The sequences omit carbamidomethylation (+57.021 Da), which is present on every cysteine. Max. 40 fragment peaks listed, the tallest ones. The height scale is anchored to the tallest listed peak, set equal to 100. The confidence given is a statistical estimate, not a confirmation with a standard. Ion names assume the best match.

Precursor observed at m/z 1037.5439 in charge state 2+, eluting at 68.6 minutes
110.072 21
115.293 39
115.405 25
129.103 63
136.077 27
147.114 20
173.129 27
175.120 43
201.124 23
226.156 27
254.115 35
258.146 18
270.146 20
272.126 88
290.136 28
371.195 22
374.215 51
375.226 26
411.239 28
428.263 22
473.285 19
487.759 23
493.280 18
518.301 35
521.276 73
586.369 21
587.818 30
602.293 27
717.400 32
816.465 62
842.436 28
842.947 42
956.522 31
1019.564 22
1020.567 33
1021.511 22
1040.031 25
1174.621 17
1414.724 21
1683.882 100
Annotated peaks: {"175.120": "y1", "956.522": "y8", "201.124": "b2", "258.146": "b3", "173.129": "a2", "110.072": "imm H", "136.077": "imm Y"}
Hits:
1) SIGYVQQQDVHLETTTVR - 0.60
2) anything else - 0.40
Precursor neutral mass: 2073.073 Da

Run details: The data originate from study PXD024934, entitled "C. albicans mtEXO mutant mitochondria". Organism of origin: Candida albicans. The study examines how loss of the main mitochondrial RNA-degrading complex (mtEXO) changes the mitochondrial proteome of Candida albicans. Proteins from mitochondria isolated from mutant and control strains were compared by LC-MS/MS. The sample: material: isolated mitochondria; extract: FASP trypsin digest. Digestion of the proteins employed trypsin. Instrument used: LTQ Orbitrap Elite. Fragmentation used: HCD.